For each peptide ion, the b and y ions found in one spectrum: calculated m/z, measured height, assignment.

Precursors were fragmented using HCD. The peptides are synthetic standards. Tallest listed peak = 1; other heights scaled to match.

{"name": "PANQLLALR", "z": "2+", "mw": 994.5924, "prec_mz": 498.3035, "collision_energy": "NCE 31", "peak_mz": [169.097,175.119,283.140,288.203,293.208,357.237,359.240,411.199,414.259,472.324,524.283,585.408,637.367,708.404,713.467,827.510,898.547], "y": [0.808,0.407,0.305,0.095,0.010,0.022,0.300,0.211,0.031,0.586,0.069,0.417,0.044,0.015,0.342,1.000,0.787], "assignment": ["b2","y1","b3","y2","y5^2+","y6^2+","y3","b4","y7^2+","y4","b5","y5","b6","b7","y6","y7","y8"]}

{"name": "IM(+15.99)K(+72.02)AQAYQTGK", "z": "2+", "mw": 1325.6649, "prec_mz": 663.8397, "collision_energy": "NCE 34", "peak_mz": [147.113,204.134,261.127,305.182,398.203,433.241,461.243,532.280,533.780,596.304,607.298,660.339,667.341,731.376,795.400,866.437,1066.553,1213.588], "y": [0.194,0.304,0.361,0.476,0.047,0.323,0.315,0.069,0.055,0.409,0.134,0.026,0.447,0.048,0.440,0.976,1.000,0.046], "assignment": ["y1","y2","b2","y3","y7^2+","y4","b3","b4","y9^2+","y5","y10^2+","b5","y6","b6","y7","y8","y9","y10"]}

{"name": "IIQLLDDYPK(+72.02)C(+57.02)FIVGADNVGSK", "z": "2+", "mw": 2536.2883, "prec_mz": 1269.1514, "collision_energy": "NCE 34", "peak_mz": [147.113,227.175,234.145,291.166,355.234,390.235,468.318,504.278,581.402,619.305,690.342,747.363,811.456,846.432,959.516,1106.584], "y": [0.086,0.308,0.046,0.239,1.000,0.109,0.252,0.146,0.053,0.152,0.099,0.504,0.029,0.309,0.102,0.078], "assignment": ["y1","b2","y2","y3","b3","y4","b4","y5","b5","y6","y7","y8","b7","y9","y10","y11"]}

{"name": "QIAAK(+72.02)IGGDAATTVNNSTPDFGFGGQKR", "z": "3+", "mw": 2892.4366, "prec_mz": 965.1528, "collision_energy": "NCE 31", "peak_mz": [175.119,242.150,273.161,303.214,313.187,384.224,431.272,448.741,499.269,534.788,545.315,554.780,584.340,605.304,648.820,692.384,697.424,705.842,742.391,749.405,762.863,811.467,812.397,862.921,896.474,913.445,926.494,948.964,984.482,1011.501,1041.996,1068.568,1070.506,1099.017,1101.537,1108.553,1155.559,1203.582,1209.601,1255.617,1291.136,1296.633,1326.654,1410.676,1524.719,1623.787,1724.835,1825.883], "y": [0.479,0.476,0.032,0.047,0.406,0.631,0.033,0.159,0.025,0.020,0.250,0.040,0.260,0.048,0.079,0.192,0.056,0.075,0.017,0.224,0.059,0.013,0.125,0.060,0.512,0.030,0.022,0.133,0.267,0.101,0.118,0.039,0.149,0.703,0.024,1.000,0.375,0.034,0.244,0.088,0.279,0.181,0.184,0.123,0.246,0.098,0.101,0.060], "assignment": ["y1","b2","y5^2+","y2","b3","b4","y3","y8^2+","b10^2+","b11^2+","y5","y10^2+","b5","y11^2+","y12^2+","y6","b6","y13^2+","b15^2+","y7","y14^2+","b8","y15^2+","y16^2+","y8","y17^2+","b9","y18^2+","y19^2+","y9","y20^2+","b11","y21^2+","y22^2+","b22^2+","y10","y23^2+","b24^2+","y11","y24^2+","y25^2+","y12","y26^2+","y13","y14","y15","y16","y17"]}

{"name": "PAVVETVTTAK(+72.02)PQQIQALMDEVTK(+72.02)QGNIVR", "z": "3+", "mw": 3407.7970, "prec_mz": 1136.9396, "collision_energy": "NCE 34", "peak_mz": [169.097,175.119,268.166,274.187,367.234,387.271,496.277,501.314,558.336,585.324,597.324,686.394,696.393,797.440,886.510,898.488,969.525,987.558,1086.627,1120.589,1169.641,1215.669,1330.696,1394.753,1461.737,1574.821,1645.858,1773.916,1887.000], "y": [0.308,0.551,0.521,0.290,0.353,0.162,0.356,0.179,0.699,0.031,0.319,0.637,0.153,0.142,0.493,0.043,0.109,1.000,0.349,0.032,0.276,0.438,0.715,0.180,0.633,0.341,0.277,0.188,0.075], "assignment": ["b2","y1","b3","y2","b4","y3","b5","y4","y5","b11^2+","b6","y6","b7","b8","y7","b9","b10","y8","y9","y19^2+","b11","y10","y11","b13","y12","y13","y14","y15","y16"]}

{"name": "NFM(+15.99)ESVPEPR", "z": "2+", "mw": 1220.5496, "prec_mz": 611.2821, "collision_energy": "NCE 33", "peak_mz": [175.119,262.119,272.172,299.171,401.214,409.154,498.267,538.197,597.336,684.367,813.410,960.445], "y": [0.288,0.136,0.721,0.248,0.026,0.150,1.000,0.034,0.207,0.520,0.659,0.287], "assignment": ["y1","b2","y2","y5^2+","y3","b3","y4","b4","y5","y6","y7","y8"]}

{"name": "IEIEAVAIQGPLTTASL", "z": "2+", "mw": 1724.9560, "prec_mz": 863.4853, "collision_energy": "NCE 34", "peak_mz": [132.102,219.134,243.134,290.171,356.218,485.261,492.266,556.298,655.366,702.403,726.403,759.425,839.487,887.483,1024.567], "y": [0.120,0.441,1.000,0.070,0.215,0.117,0.060,0.271,0.302,0.125,0.397,0.169,0.091,0.114,0.123], "assignment": ["y1","y2","b2","y3","b3","b4","y5","b5","b6","y7","b7","y8","b8","y9","b10"]}

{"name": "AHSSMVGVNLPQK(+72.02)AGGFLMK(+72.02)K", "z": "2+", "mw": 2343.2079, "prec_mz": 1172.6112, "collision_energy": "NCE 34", "peak_mz": [147.113,209.103,296.135,347.229,383.167,478.269,514.208,591.353,611.306,613.276,670.298,711.364,738.422,769.366,775.393,795.443,803.904,852.465,883.409,923.502,996.493,1093.546,1099.558,1123.618,1221.604,1251.677,1348.729,1421.721,1461.813,1492.758,1549.779,1575.856,1606.801,1674.925,1731.946,1753.869,1831.015,1962.055], "y": [0.052,1.000,0.349,0.547,0.232,0.309,0.376,0.184,0.070,0.427,0.326,0.015,0.085,0.327,0.013,0.144,0.013,0.413,0.337,0.360,0.469,0.017,0.010,0.178,0.064,0.073,0.946,0.041,0.130,0.041,0.013,0.156,0.013,0.028,0.168,0.013,0.044,0.015], "assignment": ["y1","b2","b3","y2","b4","y3","b5","y4","b12^2+","b6","b7","b13^2+","y5","b8","b15^2+","y6","b16^2+","y7","b9","y8","b10","b11","b20^2+","y9","b12","y10","y11","b13","y12","b14","b15","y13","b16","y14","y15","b17","y16","y17"]}

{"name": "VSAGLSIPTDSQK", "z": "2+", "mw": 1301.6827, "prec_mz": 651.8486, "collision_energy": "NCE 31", "peak_mz": [147.113,187.108,258.145,275.171,315.166,362.203,428.250,477.230,578.278,675.331,725.419,788.415,875.447,988.531,1045.552,1116.589], "y": [0.645,0.231,0.201,0.130,0.265,0.156,0.056,0.046,0.028,1.000,0.076,0.246,0.413,0.048,0.194,0.073], "assignment": ["y1","b2","b3","y2","b4","y3","b5","y4","y5","y6","b8","y7","y8","y9","y10","y11"]}

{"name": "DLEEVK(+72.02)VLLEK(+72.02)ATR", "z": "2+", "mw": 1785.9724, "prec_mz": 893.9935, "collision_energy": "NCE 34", "peak_mz": [175.119,229.118,276.167,347.204,358.161,487.203,547.320,586.272,601.361,676.362,756.414,786.388,789.446,885.456,902.531,998.540,1001.599,1111.625,1201.715,1300.783,1429.826,1558.869], "y": [0.148,0.394,0.147,0.168,0.399,0.400,0.319,0.158,0.010,0.419,0.007,0.134,0.626,0.045,1.000,0.029,0.888,0.008,0.952,0.304,0.166,0.044], "assignment": ["y1","b2","y2","y3","b3","b4","y4","b5","y9^2+","y5","b12^2+","b6","y6","b7","y7","b8","y8","b9","y9","y10","y11","y12"]}